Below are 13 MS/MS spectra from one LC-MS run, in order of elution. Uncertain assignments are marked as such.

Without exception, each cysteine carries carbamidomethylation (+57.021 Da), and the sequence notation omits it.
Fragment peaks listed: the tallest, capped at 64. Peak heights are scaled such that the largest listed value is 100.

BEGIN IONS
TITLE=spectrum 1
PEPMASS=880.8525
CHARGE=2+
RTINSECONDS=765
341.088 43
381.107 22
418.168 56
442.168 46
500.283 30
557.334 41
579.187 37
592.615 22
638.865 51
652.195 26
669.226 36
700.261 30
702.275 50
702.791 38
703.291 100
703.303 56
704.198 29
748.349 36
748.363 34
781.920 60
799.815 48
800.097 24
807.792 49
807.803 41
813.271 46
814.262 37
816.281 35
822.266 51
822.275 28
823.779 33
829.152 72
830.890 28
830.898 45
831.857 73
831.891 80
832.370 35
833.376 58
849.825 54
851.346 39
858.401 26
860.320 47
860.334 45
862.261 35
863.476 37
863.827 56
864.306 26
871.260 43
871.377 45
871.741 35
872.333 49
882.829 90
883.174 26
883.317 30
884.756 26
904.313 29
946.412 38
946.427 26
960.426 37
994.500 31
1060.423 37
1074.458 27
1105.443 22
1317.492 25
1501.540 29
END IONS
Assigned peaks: b5-H2O 669.226, b10++ 700.261, y5 702.275, y11++ 702.791, b12++ 807.792, b6 816.281, p-H3PO4++ 831.857, y6 858.401, p-NH3++ 872.333, y8 1074.458
Peptide: LY(ph)NSEESRPY(ph)TNK
Estimated probability: 70%
Other possibilities: LY(ph)NSEES(ph)RPYTNK, probability 15%; LY(ph)NSEESRPYT(ph)NK, probability 5%
These differ only in where the modification sits.
From protein: Cyclin-dependent kinase 12 (CDK12, Q9NYV4)

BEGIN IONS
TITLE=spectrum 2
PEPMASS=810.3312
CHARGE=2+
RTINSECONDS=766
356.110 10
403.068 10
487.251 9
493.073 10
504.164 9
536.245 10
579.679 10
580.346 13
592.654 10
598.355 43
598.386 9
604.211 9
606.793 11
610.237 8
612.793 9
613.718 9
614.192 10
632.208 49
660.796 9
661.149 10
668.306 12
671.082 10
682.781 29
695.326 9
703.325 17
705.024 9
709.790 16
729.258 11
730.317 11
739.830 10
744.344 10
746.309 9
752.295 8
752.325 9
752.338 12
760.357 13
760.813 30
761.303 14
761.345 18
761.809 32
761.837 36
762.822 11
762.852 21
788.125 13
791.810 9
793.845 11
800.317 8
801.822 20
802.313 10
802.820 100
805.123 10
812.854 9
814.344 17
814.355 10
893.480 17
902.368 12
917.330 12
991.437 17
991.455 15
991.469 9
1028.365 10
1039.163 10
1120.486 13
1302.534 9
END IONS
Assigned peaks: b7 703.325, p-H3PO4++ 761.345, p-NH3++ 801.822, y8 917.330, y9-NH3 1028.365, y12 1302.534
Peptide: TTDGSLQNTSSEGS(ph)R
Estimated probability: 20%
Other possibilities: TTDGSLQNTSS(ph)EGSR, probability 15%; TTDGSLQNTS(ph)SEGSR, probability 15%; TTDGSLQNT(ph)SSEGSR, probability 5%; something else, probability 45%
These differ only in where the modification sits.

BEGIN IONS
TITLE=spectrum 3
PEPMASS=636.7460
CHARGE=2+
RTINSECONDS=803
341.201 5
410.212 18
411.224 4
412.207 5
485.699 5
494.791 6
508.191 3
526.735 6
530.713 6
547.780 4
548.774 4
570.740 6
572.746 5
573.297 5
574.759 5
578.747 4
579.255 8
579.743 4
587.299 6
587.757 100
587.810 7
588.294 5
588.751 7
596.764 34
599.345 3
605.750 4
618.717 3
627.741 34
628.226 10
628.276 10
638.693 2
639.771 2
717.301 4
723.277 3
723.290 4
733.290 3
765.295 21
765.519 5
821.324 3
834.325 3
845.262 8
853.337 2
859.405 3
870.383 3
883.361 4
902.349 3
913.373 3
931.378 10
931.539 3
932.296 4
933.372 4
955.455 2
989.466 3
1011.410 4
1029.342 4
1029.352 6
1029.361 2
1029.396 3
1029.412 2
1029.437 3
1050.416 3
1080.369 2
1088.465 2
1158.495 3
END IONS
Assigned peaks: b4-H3PO4 410.212, b4 508.191, p-H3PO4++ 587.757, p-H2O++ 627.741, p-NH3++ 628.226, y5 765.295, y6-H3PO4 834.325, b7-H3PO4 913.373, y7-H3PO4 931.378, y6 932.296, y7 1029.352, b8-H2O 1080.369
Peptide: RSPS(ph)PY(ph)YSR
Estimated probability: 50%
Other possibilities: RSPS(ph)PYY(ph)SR, probability 50%
These differ only in where the modification sits.

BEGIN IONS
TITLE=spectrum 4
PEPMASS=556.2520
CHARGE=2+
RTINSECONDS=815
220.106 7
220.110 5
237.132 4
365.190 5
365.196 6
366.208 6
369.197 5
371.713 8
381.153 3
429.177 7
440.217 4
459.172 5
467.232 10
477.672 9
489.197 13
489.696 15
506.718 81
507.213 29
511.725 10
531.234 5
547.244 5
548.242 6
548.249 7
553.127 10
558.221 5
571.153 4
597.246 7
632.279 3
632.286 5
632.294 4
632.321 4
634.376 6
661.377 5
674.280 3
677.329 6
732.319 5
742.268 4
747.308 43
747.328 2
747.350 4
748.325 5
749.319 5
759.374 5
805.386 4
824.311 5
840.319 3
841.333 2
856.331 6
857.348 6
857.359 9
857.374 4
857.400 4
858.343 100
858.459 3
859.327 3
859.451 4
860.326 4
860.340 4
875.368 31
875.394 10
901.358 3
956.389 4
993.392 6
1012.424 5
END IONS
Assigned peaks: b2 237.132, b3 365.196, int HQD 381.153, y6-H2O++ 429.177, y7++ 506.718, y3 531.234, p-H2O++ 547.244, y4 632.279, y5 747.308, b6 824.311, y6-H2O 857.359, y6-NH3 858.343, y6 875.368, y7 1012.424
Peptide: VHQDTY(ph)IR
Estimated probability: 99%
Error: +3.2 ppm
From protein: Engulfment and cell motility protein 2 (ELMO2, Q96JJ3)
Stretches of unproven order: I7-R8

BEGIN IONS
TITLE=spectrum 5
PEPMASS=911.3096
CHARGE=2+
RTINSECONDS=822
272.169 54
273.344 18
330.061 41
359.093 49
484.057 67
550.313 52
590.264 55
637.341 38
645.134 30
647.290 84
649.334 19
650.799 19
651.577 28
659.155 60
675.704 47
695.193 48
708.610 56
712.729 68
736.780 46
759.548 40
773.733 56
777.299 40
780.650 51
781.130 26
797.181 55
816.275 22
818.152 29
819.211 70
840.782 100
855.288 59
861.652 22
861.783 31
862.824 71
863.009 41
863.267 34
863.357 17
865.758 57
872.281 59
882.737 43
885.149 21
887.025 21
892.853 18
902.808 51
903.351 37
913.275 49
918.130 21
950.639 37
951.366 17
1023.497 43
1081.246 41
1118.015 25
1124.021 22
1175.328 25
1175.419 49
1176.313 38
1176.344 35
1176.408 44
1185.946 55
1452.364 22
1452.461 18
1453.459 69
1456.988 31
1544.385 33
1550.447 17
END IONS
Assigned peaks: y2 272.169, y5 647.290, y12-H2O++ 816.275, p-NH3++ 902.808, b9 1175.328, b12-H3PO4 1452.461, b12 1550.447
Peptide: GDQCCYSHS(ph)PPT(ph)PR
Estimated probability: 20%
Other possibilities: GDQCCY(ph)SHSPPT(ph)PR, probability 20%; GDQCCYS(ph)HSPPT(ph)PR, probability 15%; something else, probability 45%
These differ only in where the modification sits.

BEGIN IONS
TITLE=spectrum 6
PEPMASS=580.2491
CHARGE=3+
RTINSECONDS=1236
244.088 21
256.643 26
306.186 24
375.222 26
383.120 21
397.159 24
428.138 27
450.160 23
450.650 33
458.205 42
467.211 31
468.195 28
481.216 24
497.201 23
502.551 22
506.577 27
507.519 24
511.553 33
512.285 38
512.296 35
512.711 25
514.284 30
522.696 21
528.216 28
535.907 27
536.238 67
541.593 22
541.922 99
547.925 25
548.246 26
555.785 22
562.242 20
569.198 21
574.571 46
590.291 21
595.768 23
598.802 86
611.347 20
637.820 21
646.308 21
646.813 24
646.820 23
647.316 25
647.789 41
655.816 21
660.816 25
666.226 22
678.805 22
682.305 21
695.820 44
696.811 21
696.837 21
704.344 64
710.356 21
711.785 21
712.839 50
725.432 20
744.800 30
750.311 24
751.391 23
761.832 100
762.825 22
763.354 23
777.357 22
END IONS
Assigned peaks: y4++ 256.643, y3 375.222, b4-NH3 428.138, y4 512.285, p-NH3+++ 574.571, y10-NH3++ 595.768, y11-H3PO4++ 598.802, y5 611.347, y11++ 647.789, y12-H3PO4++ 655.816, y13-H3PO4++ 712.839, y13++ 761.832, y14-H3PO4++ 777.357
Peptide: SENNSSNS(ph)DIVHVEK
Estimated probability: 50%
Other possibilities: SENNSS(ph)NSDIVHVEK, probability 30%; SENNS(ph)SNSDIVHVEK, probability 15%
These differ only in where the modification sits.
From protein: Bcl-2-like protein 13 (BCL2L13, Q9BXK5)

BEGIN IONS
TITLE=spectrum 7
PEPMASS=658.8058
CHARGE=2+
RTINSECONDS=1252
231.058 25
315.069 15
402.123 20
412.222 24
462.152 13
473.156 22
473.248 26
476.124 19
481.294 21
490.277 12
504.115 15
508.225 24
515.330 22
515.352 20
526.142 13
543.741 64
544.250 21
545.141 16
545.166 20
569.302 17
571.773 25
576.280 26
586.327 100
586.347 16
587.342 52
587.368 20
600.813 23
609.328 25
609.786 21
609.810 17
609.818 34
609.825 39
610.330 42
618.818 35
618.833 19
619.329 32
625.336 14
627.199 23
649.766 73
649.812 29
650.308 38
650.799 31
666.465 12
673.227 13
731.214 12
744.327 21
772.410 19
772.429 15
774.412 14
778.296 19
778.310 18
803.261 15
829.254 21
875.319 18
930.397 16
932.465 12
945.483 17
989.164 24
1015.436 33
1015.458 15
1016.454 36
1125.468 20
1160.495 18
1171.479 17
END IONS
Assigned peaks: y4 515.330, p-H3PO4++ 609.818, b5 673.227, b9-NH3 1125.468, y9 1160.495
Peptide: RGDTY(ph)ELQVR
Estimated probability: 85%
Other possibilities: RGDT(ph)YELQVR, probability 5%
These differ only in where the modification sits.
Error: +3.7 ppm
From protein: Dolichyl-diphosphooligosaccharide--protein glycosyltransferase subunit MAGT1 (MAGT1, Q9H0U3)
Stretches of unproven order: G2-Y5, L7-R10

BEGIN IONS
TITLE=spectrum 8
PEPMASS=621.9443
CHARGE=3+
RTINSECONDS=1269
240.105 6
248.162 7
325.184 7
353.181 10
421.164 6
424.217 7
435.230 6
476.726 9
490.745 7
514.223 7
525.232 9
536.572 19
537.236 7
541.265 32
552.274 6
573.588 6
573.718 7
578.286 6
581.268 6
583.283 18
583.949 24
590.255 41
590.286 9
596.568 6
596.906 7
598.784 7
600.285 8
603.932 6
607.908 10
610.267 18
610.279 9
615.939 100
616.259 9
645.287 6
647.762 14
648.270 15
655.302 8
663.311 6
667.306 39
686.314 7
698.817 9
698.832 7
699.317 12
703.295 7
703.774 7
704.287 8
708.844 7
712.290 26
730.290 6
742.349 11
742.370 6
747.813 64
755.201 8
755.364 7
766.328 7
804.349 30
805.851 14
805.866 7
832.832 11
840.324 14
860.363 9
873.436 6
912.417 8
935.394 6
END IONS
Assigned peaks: b3-NH3 353.181, b4-NH3 424.217, y14+++ 536.572, y10-H3PO4++ 541.265, b5-H2O 552.274, y10++ 590.255, y11-H3PO4++ 598.784, p-H2O+++ 615.939, b6-H2O 667.306, y13-H3PO4++ 698.817, y13-H3PO4++ 13C 699.317, y12-NH3++ 703.774, y12++ 712.290, y7-H3PO4 742.349, y13++ 747.813, y14-H3PO4++ 755.364, y14++ 804.349, y7 840.324, y8-H2O 935.394
Peptide: QQIAEDPELTHS(ph)SSNK
Estimated probability: 35%
Other possibilities: QQIAEDPELTHSS(ph)SNK, probability 25%; QQIAEDPELTHSSS(ph)NK, probability 15%; QQIAEDPELT(ph)HSSSNK, probability 10%
These differ only in where the modification sits.
From protein: Ras-related protein Rab-23 (RAB23, Q9ULC3)

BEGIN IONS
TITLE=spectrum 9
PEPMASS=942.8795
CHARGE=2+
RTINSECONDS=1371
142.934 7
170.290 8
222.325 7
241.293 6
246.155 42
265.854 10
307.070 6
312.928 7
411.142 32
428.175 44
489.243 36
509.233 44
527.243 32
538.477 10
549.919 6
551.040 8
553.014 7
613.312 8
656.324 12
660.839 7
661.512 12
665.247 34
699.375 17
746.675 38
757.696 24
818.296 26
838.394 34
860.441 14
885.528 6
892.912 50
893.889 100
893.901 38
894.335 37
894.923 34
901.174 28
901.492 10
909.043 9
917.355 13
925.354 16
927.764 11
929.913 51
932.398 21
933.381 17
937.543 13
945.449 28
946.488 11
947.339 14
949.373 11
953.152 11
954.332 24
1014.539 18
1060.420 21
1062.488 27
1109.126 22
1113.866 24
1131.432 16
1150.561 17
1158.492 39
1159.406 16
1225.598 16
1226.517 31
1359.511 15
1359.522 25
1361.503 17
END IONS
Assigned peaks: y2 246.155, b4 428.175, b5-H2O 509.233, b5 527.243, b8-H3PO4 838.394, p-H3PO4++ 893.889, y8 949.373, y9-H2O 1060.420
Peptide: SPNEVS(ph)LEQESEDDAR
Estimated probability: 70%
Other possibilities: SPNEVSLEQES(ph)EDDAR, probability 10%; S(ph)PNEVSLEQESEDDAR, probability 5%
These differ only in where the modification sits.
From protein: FERM, ARHGEF and pleckstrin domain-containing protein 2 (FARP2, O94887)

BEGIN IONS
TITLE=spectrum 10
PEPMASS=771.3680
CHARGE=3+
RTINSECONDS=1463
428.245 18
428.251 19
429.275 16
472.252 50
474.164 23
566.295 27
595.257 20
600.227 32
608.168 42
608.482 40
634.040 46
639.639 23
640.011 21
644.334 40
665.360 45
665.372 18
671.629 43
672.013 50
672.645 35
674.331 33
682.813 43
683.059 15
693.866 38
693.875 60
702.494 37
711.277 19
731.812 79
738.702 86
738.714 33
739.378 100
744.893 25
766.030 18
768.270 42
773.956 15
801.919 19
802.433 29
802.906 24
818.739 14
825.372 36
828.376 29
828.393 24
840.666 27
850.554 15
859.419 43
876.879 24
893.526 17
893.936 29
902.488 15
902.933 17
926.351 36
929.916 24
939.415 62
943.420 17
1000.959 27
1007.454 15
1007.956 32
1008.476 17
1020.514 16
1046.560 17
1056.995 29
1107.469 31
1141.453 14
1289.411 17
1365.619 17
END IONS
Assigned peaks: y4 428.251, b5 566.295, y5 595.257, b12++ 644.334, b6 665.360, y13-H3PO4++ 682.813, b13++ 693.875, y13++ 731.812, p-H3PO4+++ 738.702, b15++ 801.919, y8-H3PO4 828.376, b16++ 859.419, b17-H3PO4++ 893.936, y8 926.351, y17-NH3++ 929.916
Peptide: SLVHEVGKPPQDVTDDS(ph)PPSK
Estimated probability: 90%
Error: +3.8 ppm
From protein: Msx2-interacting protein (SPEN, Q96T58)
Stretches of unproven order: S1-E5, G7-K8, P9-D12, T14-D15, P18-K21

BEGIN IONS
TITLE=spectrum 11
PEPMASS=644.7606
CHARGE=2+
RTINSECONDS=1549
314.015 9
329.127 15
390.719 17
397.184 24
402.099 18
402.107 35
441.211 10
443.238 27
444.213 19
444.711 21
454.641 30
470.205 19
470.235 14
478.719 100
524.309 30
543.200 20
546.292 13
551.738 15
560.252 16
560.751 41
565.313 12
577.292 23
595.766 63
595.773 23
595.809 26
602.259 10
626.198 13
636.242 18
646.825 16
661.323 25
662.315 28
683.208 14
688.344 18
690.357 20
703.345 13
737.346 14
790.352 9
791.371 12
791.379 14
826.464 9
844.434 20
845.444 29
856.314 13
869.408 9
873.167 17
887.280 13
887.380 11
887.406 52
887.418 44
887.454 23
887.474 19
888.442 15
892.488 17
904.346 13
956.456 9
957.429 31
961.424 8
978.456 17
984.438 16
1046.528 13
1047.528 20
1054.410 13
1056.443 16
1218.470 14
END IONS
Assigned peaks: b3 402.107, y7++ 444.213, y7++ 13C 444.711, y8-H3PO4++ 478.719, y4 546.292, y9-H3PO4++ 560.252, p-H3PO4++ 595.773, p-NH3++ 636.242, y5 661.323, y6 790.352, b7 856.314, y7-H2O 869.408, b8-H3PO4 887.380, y7 887.406, y8 1054.410
Peptide: AYS(ph)PEDLEER
Estimated probability: 99%
Error: +3.6 ppm
From protein: Gem-associated protein 6 (GEMIN6, Q8WXD5)
Stretches of unproven order: A1-Y2, E8-R10

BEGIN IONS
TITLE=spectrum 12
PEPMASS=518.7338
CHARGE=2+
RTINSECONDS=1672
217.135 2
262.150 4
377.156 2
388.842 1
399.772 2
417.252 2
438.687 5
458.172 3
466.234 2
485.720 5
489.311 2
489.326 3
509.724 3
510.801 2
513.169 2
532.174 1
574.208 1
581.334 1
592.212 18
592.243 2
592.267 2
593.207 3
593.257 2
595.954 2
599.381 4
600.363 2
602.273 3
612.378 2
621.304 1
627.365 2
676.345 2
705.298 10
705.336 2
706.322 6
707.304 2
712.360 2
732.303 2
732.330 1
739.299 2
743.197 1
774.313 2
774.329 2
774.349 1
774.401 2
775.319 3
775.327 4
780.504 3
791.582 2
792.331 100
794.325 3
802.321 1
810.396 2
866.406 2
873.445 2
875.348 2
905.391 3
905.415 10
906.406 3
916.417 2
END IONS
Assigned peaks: a2 217.135, y2 262.150, p-H2O++ 509.724, y4-H2O 574.208, y4 592.212, y5 705.298, y6-H2O 774.313, b6 775.319, y6 792.331, y7 905.415
Peptide: MISLSY(ph)SR
Estimated probability: 99%
Error: +6.8 ppm
From protein: 26S proteasome non-ATPase regulatory subunit 3 (PSMD3, O43242)
Stretches of unproven order: S5-Y6, S7-R8

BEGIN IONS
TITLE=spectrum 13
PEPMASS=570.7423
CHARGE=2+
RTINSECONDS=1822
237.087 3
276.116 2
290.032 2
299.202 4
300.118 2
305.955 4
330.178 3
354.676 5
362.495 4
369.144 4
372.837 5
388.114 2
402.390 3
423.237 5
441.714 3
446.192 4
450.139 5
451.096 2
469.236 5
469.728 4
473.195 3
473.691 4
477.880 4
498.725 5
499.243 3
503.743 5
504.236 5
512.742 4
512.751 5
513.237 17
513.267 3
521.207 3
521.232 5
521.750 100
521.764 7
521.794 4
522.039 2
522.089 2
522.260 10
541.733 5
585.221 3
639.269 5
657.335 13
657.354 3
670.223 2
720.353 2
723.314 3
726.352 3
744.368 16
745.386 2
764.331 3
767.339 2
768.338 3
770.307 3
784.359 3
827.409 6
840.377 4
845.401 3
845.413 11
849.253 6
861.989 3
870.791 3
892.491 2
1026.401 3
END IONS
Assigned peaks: y3 423.237, b5-H3PO4 473.195, p-H3PO4++ 521.750, y5 657.335, y6-H2O 726.352, y6 744.368, b7-H3PO4 767.339, y7-H2O 827.409, y7 845.413
Peptide: S(ph)QTSSFFTR
Estimated probability: 98%
Error: +4.5 ppm
From protein: E3 ubiquitin-protein ligase RNF34 (RNF34, Q969K3)
Stretches of unproven order: S1-Q2, S5-F6, F7-R9

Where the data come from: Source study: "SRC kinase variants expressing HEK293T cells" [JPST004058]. Organism(s): Homo sapiens. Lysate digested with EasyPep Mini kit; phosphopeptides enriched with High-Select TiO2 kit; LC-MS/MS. Conditions of this sample: strain: HEK293T; material: cell lysate; extract: TiO2 phosphopeptide enrichment. Protease: trypsin.